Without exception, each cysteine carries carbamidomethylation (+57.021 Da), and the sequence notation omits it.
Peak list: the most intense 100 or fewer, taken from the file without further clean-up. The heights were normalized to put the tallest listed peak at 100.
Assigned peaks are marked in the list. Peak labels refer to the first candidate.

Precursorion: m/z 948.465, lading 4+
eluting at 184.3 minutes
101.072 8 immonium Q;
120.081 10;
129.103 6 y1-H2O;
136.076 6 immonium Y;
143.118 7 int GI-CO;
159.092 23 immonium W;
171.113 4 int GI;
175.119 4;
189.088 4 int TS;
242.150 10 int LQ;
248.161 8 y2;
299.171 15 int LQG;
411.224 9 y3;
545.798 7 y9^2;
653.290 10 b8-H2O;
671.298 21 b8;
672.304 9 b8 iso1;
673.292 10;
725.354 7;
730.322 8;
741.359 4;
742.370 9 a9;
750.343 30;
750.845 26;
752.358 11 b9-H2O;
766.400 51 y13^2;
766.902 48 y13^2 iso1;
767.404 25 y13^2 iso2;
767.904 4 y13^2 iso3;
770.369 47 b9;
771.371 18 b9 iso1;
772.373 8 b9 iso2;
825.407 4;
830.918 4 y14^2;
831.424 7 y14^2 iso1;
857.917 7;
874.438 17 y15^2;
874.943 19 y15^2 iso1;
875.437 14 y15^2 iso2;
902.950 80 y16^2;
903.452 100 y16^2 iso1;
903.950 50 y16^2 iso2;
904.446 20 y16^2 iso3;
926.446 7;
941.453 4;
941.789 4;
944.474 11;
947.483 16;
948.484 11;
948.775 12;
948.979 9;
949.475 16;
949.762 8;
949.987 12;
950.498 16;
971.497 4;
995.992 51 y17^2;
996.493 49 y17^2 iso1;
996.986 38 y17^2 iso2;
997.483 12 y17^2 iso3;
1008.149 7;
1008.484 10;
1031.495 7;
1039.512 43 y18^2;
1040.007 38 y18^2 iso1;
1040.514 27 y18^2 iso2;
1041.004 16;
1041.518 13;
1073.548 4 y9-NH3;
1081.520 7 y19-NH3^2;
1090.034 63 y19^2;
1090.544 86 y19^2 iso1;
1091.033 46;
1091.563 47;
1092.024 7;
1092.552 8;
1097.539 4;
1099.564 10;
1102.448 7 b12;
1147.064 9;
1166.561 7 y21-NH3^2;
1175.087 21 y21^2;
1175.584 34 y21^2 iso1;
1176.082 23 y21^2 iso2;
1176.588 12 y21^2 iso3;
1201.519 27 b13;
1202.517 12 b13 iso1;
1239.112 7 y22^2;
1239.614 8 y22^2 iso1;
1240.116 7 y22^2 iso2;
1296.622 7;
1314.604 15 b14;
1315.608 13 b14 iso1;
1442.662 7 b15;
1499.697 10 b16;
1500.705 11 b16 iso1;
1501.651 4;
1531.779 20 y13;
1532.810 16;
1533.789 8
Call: SGDSGGPLVCN(+0.98)GVLQGITSWGSEPCALPERPSLYTK
Assignment confidence: 99%
Modified residues: deamidation on N11 | Chemical formula: C163H256N44O56S2 | Backbone bonds with an ion: 17 of 35 | Source protein: Prostate-specific antigen (KLK3, P07288) | Position in protein: 210-245 | Species: Homo sapiens | Precursor neutral mass: 3789.831 Da

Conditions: Sample origin: Homo sapiens. Conditions of this sample: material: prostate tissue (FFPE radical prostatectomy); extract: whole cell protein extract, SAX fractionated; method: Super-SILAC spike-in reference, Q Exactive. Fragmentation method: HCD.